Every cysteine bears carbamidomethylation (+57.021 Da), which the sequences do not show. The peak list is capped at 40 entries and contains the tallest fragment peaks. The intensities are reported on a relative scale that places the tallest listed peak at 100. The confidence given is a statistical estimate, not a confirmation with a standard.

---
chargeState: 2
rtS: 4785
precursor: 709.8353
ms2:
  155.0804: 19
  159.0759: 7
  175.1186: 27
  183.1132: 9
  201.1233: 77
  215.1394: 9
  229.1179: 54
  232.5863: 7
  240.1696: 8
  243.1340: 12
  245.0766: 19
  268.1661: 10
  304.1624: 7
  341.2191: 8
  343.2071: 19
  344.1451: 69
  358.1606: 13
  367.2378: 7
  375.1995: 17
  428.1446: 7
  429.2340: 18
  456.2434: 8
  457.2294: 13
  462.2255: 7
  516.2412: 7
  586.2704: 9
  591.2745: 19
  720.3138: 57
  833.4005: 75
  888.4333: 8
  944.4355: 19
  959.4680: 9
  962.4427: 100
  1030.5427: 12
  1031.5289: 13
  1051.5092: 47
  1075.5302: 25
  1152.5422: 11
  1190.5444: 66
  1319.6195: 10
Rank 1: VEDIEIETDAER, probability 99%
PTMs: none
Molecular formula: C58H95N15O26
Calculated monoisotopic mass: 1417.6573 Da
Precursor mass error: -0.9 ppm
Species: Aquifex aeolicus
Neutral mass: 1417.656 Da
Specificity: one end was not made by the enzyme
What each peak is: y_1+ = 175.1186; a_2+ = 201.1233; int IE-CO = 215.1394; b_2+ = 229.1179; int IE = 243.1340; int ED = 245.0766; y_2+ = 304.1624; b_3+ = 344.1451; int EDI = 358.1606; y_3+ = 375.1995; a_4+ = 429.2340; b_4+ = 457.2294; b_5+ = 586.2704; y_5+ = 591.2745; y_6+ = 720.3138; y_7+ = 833.4005; y_8-H2O+ = 944.4355; y_8+ = 962.4427; y_9+ = 1075.5302; y_10+ = 1190.5444

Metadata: Species of origin: Aquifex aeolicus. Sample conditions: strain: VF5; material: cells; medium: SME mineral medium with thiosulfate under H2/CO2; time: late exponential phase; extract: total protein extract (5% SDS), S-Trap digestion. The digesting enzyme was trypsin. The spectra come from Q Exactive, and fragmentation was by HCD.